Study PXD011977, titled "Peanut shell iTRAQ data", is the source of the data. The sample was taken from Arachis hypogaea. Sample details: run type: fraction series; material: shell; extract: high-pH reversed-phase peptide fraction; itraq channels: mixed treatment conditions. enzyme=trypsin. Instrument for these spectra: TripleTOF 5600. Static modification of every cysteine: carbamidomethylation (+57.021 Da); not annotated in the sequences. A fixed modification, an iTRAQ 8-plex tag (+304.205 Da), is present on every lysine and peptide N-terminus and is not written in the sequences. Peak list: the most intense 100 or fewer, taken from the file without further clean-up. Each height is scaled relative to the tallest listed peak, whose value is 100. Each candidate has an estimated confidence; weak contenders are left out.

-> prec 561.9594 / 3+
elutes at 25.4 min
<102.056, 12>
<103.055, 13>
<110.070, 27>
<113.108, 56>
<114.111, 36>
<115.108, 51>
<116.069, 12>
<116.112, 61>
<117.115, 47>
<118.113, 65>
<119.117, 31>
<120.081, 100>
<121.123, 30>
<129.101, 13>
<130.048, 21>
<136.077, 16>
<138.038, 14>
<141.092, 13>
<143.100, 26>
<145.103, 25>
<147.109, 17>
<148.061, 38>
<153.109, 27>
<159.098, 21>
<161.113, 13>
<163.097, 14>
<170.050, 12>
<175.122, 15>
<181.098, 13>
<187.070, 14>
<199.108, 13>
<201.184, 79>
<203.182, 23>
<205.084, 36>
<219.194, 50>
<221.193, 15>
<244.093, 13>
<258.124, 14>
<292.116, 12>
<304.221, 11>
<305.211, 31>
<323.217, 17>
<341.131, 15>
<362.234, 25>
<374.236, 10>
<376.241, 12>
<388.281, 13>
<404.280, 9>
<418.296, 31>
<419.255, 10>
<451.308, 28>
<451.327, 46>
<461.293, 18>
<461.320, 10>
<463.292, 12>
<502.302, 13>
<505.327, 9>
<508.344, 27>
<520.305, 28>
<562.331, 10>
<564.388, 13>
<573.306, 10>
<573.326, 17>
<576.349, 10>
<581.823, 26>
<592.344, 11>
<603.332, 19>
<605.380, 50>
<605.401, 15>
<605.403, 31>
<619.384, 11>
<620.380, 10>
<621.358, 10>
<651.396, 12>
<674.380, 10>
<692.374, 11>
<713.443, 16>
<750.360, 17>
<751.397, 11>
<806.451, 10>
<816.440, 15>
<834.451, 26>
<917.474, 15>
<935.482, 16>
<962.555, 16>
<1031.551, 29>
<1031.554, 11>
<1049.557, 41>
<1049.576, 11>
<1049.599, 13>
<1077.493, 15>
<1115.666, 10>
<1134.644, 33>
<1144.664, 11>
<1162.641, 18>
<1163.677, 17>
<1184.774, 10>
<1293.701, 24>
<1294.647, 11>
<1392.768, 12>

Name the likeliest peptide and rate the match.
REPFQSLMVSGE [confident, 99%]

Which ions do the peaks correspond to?
118.113 = tag reporter, 116.112 = tag reporter, 113.108 = tag reporter, 115.108 = tag reporter, 117.115 = tag reporter, 148.061 = y1, 114.111 = tag reporter, 205.084 = y2, 119.117 = tag reporter, 121.123 = tag reporter, 581.823 = b7²⁺, 1293.701 = b8, 130.048 = y1-H2O, 1162.641 = b7, 573.326 = b2-NH3, 962.555 = b5, 1077.493 = y10-NH3, 187.070 = y2-H2O, 292.116 = y3, 102.056 = imm. E, 1392.768 = b9, 1049.576 = b6, 1144.664 = b7-H2O, 1031.554 = b6-H2O, 461.320 = b1

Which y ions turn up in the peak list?
y1, y2 and y3.

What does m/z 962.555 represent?
For m/z 962.555, the assignment is b5: the first 5 residues (REPFQ), charge 1+.